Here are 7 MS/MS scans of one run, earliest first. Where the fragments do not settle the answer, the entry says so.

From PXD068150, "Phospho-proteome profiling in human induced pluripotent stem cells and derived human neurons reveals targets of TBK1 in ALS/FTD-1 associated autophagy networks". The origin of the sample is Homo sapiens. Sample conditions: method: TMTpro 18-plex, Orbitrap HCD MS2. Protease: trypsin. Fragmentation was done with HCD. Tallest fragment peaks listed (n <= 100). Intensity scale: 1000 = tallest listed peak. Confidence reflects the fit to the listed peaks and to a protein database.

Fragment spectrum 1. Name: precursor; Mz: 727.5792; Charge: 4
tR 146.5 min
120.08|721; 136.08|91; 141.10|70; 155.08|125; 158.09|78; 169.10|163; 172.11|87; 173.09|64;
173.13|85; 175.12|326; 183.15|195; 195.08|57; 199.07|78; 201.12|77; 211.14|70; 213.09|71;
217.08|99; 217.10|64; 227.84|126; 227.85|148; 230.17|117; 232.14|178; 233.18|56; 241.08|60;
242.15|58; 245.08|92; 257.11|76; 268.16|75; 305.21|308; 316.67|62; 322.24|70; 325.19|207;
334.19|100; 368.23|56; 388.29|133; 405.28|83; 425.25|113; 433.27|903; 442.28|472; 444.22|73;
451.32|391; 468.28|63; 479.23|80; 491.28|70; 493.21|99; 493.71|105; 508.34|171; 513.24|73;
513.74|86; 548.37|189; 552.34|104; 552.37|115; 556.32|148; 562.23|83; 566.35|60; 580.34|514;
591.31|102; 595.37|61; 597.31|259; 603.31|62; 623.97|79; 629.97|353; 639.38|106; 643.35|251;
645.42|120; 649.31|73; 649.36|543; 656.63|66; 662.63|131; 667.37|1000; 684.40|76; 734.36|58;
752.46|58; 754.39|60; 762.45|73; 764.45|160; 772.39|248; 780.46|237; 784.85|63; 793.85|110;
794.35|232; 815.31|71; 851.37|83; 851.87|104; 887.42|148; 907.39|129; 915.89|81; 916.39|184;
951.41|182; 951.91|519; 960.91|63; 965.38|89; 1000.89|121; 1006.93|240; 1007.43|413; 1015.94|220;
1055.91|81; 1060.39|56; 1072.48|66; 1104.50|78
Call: (tmtpro)-QFSIQAEDERES(ph)TDDESNPLGR
Chance of being right: 60%
Runners-up: (tmtpro)-QFSIQAEDEREST(ph)DDESNPLGR 40%
Identified fragments (top candidate):
175.12	y1
232.14	y2
442.28	y4
556.32	y5
643.35	y6
772.39	y7
887.42	y8
562.23	y14^3
433.27	b1
580.34	b2
667.37	b3
780.46	b4
158.09	y1-NH3
425.25	y4-NH3
754.39	y7-H2O
793.85	y14-H3PO4^2
851.37	y15-H3PO4^2
915.89	y16-H3PO4^2
951.41	y17-H3PO4^2
1055.91	y18-NH3^2
649.36	b3-H2O
762.45	b4-H2O
405.28	a1
552.34	a2
639.38	a3
752.46	a4
173.13	internal SI-CO
183.15	internal PL-CO
199.07	internal TD-H2O
201.12	internal SI
211.14	internal PL
217.08	internal TD
242.15	internal IQ
245.08	internal ED
268.16	internal PLG
325.19	internal NPL
120.08	imm F
305.21	whole tag
851.87	y15-H3PO4^2 13C

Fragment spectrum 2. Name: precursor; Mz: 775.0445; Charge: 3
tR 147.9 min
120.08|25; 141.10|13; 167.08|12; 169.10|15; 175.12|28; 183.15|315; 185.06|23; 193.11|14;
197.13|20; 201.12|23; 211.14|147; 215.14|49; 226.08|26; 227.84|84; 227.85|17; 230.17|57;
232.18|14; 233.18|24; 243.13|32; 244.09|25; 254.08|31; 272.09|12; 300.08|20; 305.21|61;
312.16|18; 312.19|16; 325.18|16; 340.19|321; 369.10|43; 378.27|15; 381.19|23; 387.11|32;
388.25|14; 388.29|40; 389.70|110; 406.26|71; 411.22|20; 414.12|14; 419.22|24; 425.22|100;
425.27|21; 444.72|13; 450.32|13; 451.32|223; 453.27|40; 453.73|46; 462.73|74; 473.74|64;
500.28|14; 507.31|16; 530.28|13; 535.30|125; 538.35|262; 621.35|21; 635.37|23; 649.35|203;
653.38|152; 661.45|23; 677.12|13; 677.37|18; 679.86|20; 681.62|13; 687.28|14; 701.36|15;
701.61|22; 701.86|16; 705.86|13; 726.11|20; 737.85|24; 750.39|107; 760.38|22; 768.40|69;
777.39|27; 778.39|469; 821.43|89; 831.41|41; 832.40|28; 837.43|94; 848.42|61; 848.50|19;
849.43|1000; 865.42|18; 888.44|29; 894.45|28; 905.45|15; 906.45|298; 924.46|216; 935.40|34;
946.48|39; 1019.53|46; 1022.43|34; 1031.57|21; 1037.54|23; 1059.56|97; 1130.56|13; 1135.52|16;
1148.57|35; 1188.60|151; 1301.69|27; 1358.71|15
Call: (tmtpro)-TENEAPIEISS(ph)DDSK(tmtpro)
Chance of being right: 99%
Elemental formula: C82[13C]14H158N19[15N]4O40P; Precursor mass error: -0.4 ppm
Identified fragments:
451.32	y1
538.35	y2
653.38	y3
768.40	y4
935.40	y5
1022.43	y6
1135.52	y7
737.85	y10^2
406.26	b1
535.30	b2
649.35	b3
778.39	b4
849.43	b5
946.48	b6
1059.56	b7
1188.60	b8
1301.69	b9
635.37	y3-H2O
750.39	y4-H2O
837.43	y5-H3PO4
419.22	y5-H3PO4^2
924.46	y6-H3PO4
462.73	y6-H3PO4^2
1037.54	y7-H3PO4
760.38	b4-H2O
831.41	b5-H2O
832.40	b5-NH3
378.27	a1
507.31	a2
621.35	a3
821.43	a5
1031.57	a7
141.10	internal AP-CO
169.10	internal AP
183.15	internal PI-CO
201.12	internal IS
211.14	internal PI
215.14	internal IE-CO
226.08	internal EN-H2O
243.13	internal IE
244.09	internal EN
340.19	internal PIE
411.22	internal EAPI
453.27	internal PIEI
305.21	whole tag

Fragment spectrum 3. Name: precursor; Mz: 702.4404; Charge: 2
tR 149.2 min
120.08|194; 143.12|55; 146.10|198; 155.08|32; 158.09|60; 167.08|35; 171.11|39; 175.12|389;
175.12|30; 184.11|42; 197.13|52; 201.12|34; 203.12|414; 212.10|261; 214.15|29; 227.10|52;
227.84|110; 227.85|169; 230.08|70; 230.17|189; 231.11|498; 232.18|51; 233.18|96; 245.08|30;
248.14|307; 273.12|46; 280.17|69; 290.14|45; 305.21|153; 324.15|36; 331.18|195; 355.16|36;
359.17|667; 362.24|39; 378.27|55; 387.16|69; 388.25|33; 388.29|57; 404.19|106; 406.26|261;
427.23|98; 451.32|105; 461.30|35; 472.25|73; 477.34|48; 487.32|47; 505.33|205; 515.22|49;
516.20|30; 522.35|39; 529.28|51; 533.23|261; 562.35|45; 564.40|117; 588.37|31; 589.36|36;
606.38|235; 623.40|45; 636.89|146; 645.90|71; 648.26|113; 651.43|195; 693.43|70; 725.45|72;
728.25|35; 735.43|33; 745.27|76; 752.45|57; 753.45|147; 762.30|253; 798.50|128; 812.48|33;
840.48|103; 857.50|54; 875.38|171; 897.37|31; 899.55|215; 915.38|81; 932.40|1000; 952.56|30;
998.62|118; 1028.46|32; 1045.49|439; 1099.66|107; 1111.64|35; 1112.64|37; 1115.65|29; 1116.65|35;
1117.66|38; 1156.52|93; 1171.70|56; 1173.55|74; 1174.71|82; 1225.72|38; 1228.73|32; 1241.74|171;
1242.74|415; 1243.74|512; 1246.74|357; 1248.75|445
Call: (tmtpro)-TVTFSK(tmtpro)L
Chance of being right: 99%
Elemental formula: C53[13C]14H112N10[15N]4O17; Precursor mass error: -1.3 ppm
Identified fragments:
564.40	y2
651.43	y3
798.50	y4
899.55	y5
998.62	y6
406.26	b1
505.33	b2
606.38	b3
753.45	b4
840.48	b5
636.89	b6^2
487.32	b2-H2O
588.37	b3-H2O
735.43	b4-H2O
378.27	a1
477.34	a2
725.45	a4
812.48	a5
693.43	precursor-H2O^2
120.08	imm F
305.21	whole tag

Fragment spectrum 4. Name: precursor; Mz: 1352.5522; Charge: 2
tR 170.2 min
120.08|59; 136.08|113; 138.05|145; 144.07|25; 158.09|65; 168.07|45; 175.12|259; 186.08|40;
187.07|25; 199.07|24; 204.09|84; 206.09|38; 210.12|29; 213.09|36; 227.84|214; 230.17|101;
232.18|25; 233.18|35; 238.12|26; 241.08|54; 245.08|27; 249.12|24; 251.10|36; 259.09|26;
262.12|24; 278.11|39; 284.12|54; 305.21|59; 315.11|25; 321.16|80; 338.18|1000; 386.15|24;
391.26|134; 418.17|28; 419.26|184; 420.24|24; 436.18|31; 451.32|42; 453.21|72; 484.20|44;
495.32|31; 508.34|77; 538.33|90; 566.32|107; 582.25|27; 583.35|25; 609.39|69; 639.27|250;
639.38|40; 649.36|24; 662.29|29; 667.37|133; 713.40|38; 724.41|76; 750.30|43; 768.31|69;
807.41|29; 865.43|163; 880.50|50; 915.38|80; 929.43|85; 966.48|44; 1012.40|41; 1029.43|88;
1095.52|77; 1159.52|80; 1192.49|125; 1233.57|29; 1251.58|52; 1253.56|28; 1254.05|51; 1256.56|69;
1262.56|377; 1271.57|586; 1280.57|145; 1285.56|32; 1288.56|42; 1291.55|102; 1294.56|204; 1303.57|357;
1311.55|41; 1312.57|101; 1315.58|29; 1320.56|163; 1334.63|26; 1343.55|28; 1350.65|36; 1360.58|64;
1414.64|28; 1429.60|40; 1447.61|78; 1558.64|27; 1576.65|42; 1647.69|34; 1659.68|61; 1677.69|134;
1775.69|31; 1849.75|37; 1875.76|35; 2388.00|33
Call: (tmtpro)-NFTM(ox)DTESS(ph)VYNFEGEDYR
Chance of being right: 90%
Runners-up: (tmtpro)-NFTM(ox)DTES(ph)SVYNFEGEDYR 10%
Elemental formula: C107[13C]7H164N25[15N]2O45PS; Precursor mass error: -4.1 ppm
Identified fragments (top candidate):
175.12	y1
338.18	y2
453.21	y3
582.25	y4
639.27	y5
768.31	y6
915.38	y7
1029.43	y8
1192.49	y9
1291.55	y10
1775.69	y14
419.26	b1
566.32	b2
667.37	b3
929.43	b5
1159.52	b7
158.09	y1-NH3
321.16	y2-NH3
436.18	y3-NH3
750.30	y6-H2O
1012.40	y8-NH3
1360.58	y11-H3PO4
1447.61	y12-H3PO4
1576.65	y13-H3PO4
1677.69	y14-H3PO4
649.36	b3-H2O
865.43	b5-CH4SO
966.48	b6-CH4SO
1095.52	b7-CH4SO
1315.58	b9-H3PO4
1414.64	b10-H3PO4
391.26	a1
538.33	a2
639.38	a3
1303.57	precursor-H3PO4^2
1320.56	precursor-CH4SO^2
1343.55	precursor-H2O^2
187.07	internal EG
245.08	internal ED
249.12	internal FT
262.12	internal NF
278.11	internal YN
120.08	imm F
136.08	imm Y
305.21	whole tag

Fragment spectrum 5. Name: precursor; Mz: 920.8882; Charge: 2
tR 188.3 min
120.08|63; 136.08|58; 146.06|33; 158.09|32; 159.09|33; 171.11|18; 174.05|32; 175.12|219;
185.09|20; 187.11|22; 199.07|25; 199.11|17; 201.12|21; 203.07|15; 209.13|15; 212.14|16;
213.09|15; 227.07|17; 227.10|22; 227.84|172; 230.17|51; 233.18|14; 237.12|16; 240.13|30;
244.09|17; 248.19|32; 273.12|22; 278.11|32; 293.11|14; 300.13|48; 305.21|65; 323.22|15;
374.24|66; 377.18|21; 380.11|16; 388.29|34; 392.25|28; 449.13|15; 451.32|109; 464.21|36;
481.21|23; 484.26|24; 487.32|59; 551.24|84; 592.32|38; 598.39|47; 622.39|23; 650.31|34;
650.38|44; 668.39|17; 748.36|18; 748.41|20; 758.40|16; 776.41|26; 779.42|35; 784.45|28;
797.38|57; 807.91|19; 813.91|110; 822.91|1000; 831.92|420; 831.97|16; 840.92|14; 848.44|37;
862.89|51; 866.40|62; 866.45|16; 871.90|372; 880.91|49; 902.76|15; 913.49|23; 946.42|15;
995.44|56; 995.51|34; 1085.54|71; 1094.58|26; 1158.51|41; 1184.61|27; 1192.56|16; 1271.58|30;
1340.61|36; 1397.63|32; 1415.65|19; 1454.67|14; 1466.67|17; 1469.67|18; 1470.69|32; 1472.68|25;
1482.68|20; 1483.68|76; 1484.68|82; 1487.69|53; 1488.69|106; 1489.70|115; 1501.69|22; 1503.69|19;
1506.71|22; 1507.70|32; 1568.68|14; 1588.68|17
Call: (tmtpro)-S(ph)LYES(ph)FVSSSDR
Chance of being right: 99%
Elemental formula: C67[13C]7H116N16[15N]2O32P2; Precursor mass error: -1.9 ppm
Identified fragments:
175.12	y1
377.18	y3
464.21	y4
551.24	y5
650.31	y6
797.38	y7
748.36	b3
158.09	y1-NH3
273.12	y2-NH3
866.40	y8-H3PO4
995.44	y9-H3PO4
1158.51	y10-H3PO4
1271.58	y11-H3PO4
487.32	b2-H3PO4
650.38	b3-H3PO4
779.42	b4-H3PO4
946.42	b5-H3PO4
1192.56	b7-H3PO4
1568.68	b11-H3PO4
871.90	precursor-H3PO4^2
120.08	imm F
136.08	imm Y
305.21	whole tag

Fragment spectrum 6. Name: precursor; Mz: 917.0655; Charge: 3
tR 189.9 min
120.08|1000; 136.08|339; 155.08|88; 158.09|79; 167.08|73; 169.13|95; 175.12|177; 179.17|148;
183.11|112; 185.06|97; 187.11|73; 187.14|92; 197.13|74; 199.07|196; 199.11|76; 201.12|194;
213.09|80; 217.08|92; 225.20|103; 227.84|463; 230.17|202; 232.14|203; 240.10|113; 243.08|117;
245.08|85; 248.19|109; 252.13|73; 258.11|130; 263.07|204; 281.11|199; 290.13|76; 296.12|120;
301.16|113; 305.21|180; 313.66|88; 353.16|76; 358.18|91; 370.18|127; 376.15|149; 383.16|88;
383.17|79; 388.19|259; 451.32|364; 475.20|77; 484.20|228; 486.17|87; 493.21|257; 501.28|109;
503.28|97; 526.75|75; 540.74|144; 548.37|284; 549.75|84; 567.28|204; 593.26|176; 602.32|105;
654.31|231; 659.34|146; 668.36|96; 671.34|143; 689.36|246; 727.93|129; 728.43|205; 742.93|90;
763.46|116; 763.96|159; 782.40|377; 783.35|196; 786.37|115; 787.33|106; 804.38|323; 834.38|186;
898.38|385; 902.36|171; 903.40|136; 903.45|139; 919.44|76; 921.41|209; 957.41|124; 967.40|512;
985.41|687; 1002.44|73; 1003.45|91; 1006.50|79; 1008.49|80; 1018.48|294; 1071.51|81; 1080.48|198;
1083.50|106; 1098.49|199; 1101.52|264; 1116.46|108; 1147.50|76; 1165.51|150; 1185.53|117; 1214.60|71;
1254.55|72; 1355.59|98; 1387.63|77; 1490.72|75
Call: (tmtpro)-M(ox)DSEDSISSTIM(ox)DVDSTISS(ph)GR
Chance of being right: 90%
Runners-up: (tmtpro)-M(ox)DSEDSISSTIM(ox)DVDSTIS(ph)SGR 10%
Elemental formula: C99[13C]7H179N26[15N]2O50PS2; Precursor mass error: +2.4 ppm
Identified fragments (top candidate):
175.12	y1
232.14	y2
486.17	y4
787.33	y7
902.36	y8
1116.46	y10
567.28	b2
654.31	b3
783.35	b4
898.38	b5
985.41	b6
1098.49	b7
1185.53	b8
158.09	y1-NH3
301.16	y3-H3PO4
388.19	y4-H3PO4
501.28	y5-H3PO4
602.32	y6-H3PO4
689.36	y7-H3PO4
804.38	y8-H3PO4
903.45	y9-H3PO4
1018.48	y10-H3PO4
1165.51	y11-H3PO4
503.28	b2-CH4SO
834.38	b5-CH4SO
921.41	b6-CH4SO
967.40	b6-H2O
1080.48	b7-H2O
1254.55	b9-H2O
1355.59	b10-H2O
957.41	a6
376.15	internal IM(ox)D
305.21	whole tag

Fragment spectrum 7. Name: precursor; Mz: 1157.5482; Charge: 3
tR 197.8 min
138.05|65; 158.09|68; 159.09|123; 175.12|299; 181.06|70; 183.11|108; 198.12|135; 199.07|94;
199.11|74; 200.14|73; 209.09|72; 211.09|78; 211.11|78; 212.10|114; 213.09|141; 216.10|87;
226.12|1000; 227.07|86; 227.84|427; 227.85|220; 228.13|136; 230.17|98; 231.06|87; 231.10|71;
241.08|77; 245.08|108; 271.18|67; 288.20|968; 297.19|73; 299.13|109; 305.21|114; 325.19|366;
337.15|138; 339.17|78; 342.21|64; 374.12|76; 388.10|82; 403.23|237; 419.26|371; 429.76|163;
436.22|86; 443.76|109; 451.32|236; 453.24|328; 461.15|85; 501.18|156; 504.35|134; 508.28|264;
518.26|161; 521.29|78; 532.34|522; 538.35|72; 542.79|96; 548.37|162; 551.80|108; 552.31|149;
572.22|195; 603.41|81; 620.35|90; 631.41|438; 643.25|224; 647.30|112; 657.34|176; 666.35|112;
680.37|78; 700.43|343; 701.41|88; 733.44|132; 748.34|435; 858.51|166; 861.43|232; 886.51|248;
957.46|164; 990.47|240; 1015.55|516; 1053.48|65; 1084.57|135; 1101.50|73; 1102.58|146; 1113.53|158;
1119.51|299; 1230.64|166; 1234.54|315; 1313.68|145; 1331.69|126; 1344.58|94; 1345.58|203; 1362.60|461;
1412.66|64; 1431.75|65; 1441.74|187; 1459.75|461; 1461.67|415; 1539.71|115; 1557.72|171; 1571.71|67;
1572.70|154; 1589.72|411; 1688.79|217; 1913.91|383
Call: (tmtpro)-NLVS(ph)WESQTQPQVQVQDEEITEDDLR
Chance of being right: 99%
Elemental formula: C138[13C]7H230N37[15N]2O57P; Precursor mass error: +0.5 ppm
Identified fragments:
175.12	y1
288.20	y2
403.23	y3
518.26	y4
647.30	y5
748.34	y6
861.43	y7
990.47	y8
1119.51	y9
1234.54	y10
1362.60	y11
1461.67	y12
1589.72	y13
1688.79	y14
1913.91	y16
957.46	y16^2
419.26	b1
532.34	b2
631.41	b3
1113.53	b6
1557.72	b10
158.09	y1-NH3
271.18	y2-NH3
1101.50	y9-H2O
1344.58	y11-H2O
1345.58	y11-NH3
1571.71	y13-H2O
1572.70	y13-NH3
700.43	b4-H3PO4
886.51	b5-H3PO4
1015.55	b6-H3PO4
1102.58	b7-H3PO4
1230.64	b8-H3PO4
1331.69	b9-H3PO4
1459.75	b10-H3PO4
1539.71	b10-H2O
504.35	a2
603.41	a3
198.12	internal QP-CO
200.14	internal QV-CO
213.09	internal TE-H2O
216.10	internal SQ
226.12	internal QP
227.07	internal DE-H2O
228.13	internal QV
231.06	internal DD
231.10	internal TE
245.08	internal DE
325.19	internal PQV
374.12	internal DEE
453.24	internal QPQV
461.15	internal TEDD
552.31	internal PQVQV
680.37	internal PQVQVQ
159.09	imm W
305.21	whole tag